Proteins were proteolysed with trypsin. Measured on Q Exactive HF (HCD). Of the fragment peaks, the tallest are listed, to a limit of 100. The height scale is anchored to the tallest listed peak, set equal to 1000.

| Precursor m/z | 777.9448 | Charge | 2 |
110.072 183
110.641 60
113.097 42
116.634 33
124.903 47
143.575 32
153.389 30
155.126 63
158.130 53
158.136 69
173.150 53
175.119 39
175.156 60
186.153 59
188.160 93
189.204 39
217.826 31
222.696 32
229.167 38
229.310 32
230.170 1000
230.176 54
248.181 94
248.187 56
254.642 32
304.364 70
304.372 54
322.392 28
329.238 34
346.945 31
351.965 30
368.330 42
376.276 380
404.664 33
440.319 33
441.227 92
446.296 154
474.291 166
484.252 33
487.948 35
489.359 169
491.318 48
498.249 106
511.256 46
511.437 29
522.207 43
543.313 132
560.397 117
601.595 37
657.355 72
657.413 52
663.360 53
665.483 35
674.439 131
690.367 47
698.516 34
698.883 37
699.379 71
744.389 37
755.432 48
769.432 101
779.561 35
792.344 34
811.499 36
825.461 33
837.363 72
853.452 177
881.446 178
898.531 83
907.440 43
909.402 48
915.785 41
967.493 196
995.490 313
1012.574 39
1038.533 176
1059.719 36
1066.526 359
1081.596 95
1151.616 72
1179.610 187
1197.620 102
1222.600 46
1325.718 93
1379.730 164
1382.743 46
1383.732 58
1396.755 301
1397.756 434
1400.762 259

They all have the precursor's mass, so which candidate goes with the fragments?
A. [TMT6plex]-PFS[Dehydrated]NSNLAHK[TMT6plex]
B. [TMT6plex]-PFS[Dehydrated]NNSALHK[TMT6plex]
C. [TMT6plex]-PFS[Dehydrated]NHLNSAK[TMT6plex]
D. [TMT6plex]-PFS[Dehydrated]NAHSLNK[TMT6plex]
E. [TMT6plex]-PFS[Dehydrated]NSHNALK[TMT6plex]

E = [TMT6plex]-PFS[Dehydrated]NSHNALK[TMT6plex].

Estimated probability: 0.90
Peak assignments: 110.072 [immonium H], 230.170 [cleaved tag], 376.276 [y1], 441.227 [b6²⁺], 446.296 [a2], 474.291 [b2], 489.359 [y2], 498.249 [b7²⁺], 543.313 [b3], 560.397 [y3], 657.355 [b4], 657.413 [y4-NH3], 674.439 [y4], 744.389 [b5], 769.432 [prec-NH3²⁺], 811.499 [y5], 853.452 [a6], 881.446 [b6], 898.531 [y6], 967.493 [a7], 995.490 [b7], 1012.574 [y7], 1038.533 [a8], 1066.526 [b8], 1081.596 [y8], 1151.616 [a9], 1179.610 [b9]